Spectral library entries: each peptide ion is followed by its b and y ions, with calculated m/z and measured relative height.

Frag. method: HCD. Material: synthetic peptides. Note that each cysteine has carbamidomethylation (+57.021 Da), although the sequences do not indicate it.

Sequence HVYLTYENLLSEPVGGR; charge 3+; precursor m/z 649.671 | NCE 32
ion at 175.119, 10 "y1"; ion at 232.140, 1 "y2";
ion at 237.135, 11 "b2"; ion at 243.145, 10 "y5++";
ion at 289.162, 10 "y3"; ion at 388.230, 5 "y4";
ion at 400.198, 6 "b3"; ion at 453.721, 5 "b7++";
ion at 485.283, 77 "y5"; ion at 510.743, 3 "b8++";
ion at 513.282, 11 "b4"; ion at 567.285, 10 "b9++";
ion at 614.326, 36 "y6"; ion at 667.343, 3 "y12++";
ion at 701.358, 100 "y7"; ion at 777.393, 17 "b6";
ion at 814.442, 47 "y8"; ion at 906.436, 22 "b7";
ion at 927.526, 5 "y9"; ion at 1020.479, 38 "b8";
ion at 1041.569, 4 "y10"; ion at 1133.563, 13 "b9"

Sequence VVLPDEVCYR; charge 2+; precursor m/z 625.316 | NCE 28
ion at 175.119, 1 "y1"; ion at 199.144, 82 "b2";
ion at 312.228, 12 "b3"; ion at 469.705, 100 "y7++";
ion at 498.213, 5 "y3"; ion at 526.247, 54 "y8++";
ion at 597.281, 5 "y4"; ion at 726.324, 10 "y5";
ion at 841.351, 10 "y6"; ion at 938.404, 93 "y7";
ion at 1051.488, 19 "y8"; ion at 1150.556, 1 "y9"

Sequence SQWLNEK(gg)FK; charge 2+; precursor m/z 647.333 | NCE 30
ion at 147.113, 6 "y1"; ion at 216.098, 88 "b2";
ion at 294.181, 10 "y2"; ion at 390.206, 2 "y5++";
ion at 402.177, 26 "b3"; ion at 515.261, 5 "b4";
ion at 536.319, 14 "y3"; ion at 539.788, 10 "y7++";
ion at 603.817, 1 "y8++"; ion at 629.304, 1 "b5";
ion at 665.362, 15 "y4"; ion at 758.347, 2 "b6";
ion at 779.405, 68 "y5"; ion at 892.489, 59 "y6";
ion at 1000.485, 1 "b7"; ion at 1078.568, 100 "y7"

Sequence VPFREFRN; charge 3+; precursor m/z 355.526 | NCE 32
ion at 133.061, 3 "y1"; ion at 197.128, 1 "b2";
ion at 289.162, 1 "y2"; ion at 361.191, 5 "y5++";
ion at 434.725, 56 "y6++"; ion at 436.230, 9 "y3";
ion at 483.251, 100 "y7++"; ion at 565.273, 8 "y4"

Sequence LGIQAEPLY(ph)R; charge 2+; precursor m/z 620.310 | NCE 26
ion at 171.113, 5 "b2"; ion at 175.119, 3 "y1";
ion at 284.197, 11 "b3"; ion at 412.255, 15 "b4";
ion at 418.149, 5 "y2"; ion at 478.716, 17 "y7++";
ion at 483.293, 11 "b5"; ion at 531.233, 2 "y3";
ion at 535.258, 12 "y8++"; ion at 563.768, 4 "y9++";
ion at 612.335, 14 "b6"; ion at 628.285, 100 "y4";
ion at 757.328, 36 "y5"; ion at 828.365, 72 "y6";
ion at 956.424, 9 "y7"; ion at 1126.529, 6 "y9"

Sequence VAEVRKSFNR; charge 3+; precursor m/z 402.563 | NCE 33
ion at 171.113, 4 "b2"; ion at 175.119, 8 "y1";
ion at 404.233, 2 "y6++"; ion at 436.230, 2 "y3";
ion at 453.767, 36 "y7++"; ion at 518.288, 30 "y8++";
ion at 523.262, 6 "y4"; ion at 553.807, 100 "y9++";
ion at 651.357, 8 "y5"